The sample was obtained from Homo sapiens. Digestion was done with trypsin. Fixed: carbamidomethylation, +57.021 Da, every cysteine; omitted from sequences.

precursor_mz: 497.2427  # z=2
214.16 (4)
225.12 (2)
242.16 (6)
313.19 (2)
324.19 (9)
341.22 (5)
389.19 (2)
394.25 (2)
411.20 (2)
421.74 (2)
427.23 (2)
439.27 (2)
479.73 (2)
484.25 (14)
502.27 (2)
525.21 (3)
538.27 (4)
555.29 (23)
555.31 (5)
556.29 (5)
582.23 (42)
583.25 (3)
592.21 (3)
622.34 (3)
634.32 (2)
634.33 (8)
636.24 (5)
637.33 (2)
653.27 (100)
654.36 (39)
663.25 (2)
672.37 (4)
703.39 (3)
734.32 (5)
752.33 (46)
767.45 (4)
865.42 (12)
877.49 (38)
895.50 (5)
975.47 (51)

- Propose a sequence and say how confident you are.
  QLVAGNS[+79.9663]PK 0.99

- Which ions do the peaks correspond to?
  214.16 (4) [a2]
225.12 (2) [b2-NH3]
242.16 (6) [?]
313.19 (2) [y3-H3PO4]
324.19 (9) [b3-NH3]
341.22 (5) [b3]
389.19 (2) [?]
394.25 (2) [b4-H2O]
411.20 (2) [?]
421.74 (2) [?]
427.23 (2) [y4-H3PO4]
439.27 (2) [?]
479.73 (2) [?]
484.25 (14) [y5-H3PO4]
502.27 (2) [?]
525.21 (3) [y4]
538.27 (4) [?]
555.29 (23) [y6-H3PO4]
555.31 (5) [?]
556.29 (5) [?]
582.23 (42) [y5]
583.25 (3) [?]
592.21 (3) [?]
622.34 (3) [?]
634.32 (2) [?]
634.33 (8) [?]
636.24 (5) [y6-NH3]
637.33 (2) [?]
653.27 (100) [y6]
654.36 (39) [y7-H3PO4]
663.25 (2) [?]
672.37 (4) [?]
703.39 (3) [?]
734.32 (5) [y7-H2O]
752.33 (46) [y7]
767.45 (4) [y8-H3PO4]
865.42 (12) [y8]
877.49 (38) [?]
895.50 (5) [?]
975.47 (51) [?]

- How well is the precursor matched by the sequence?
  Using the theoretical m/z of 497.2419, one obtains an error of +1.6 ppm.

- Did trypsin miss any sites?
  Zero missed sites.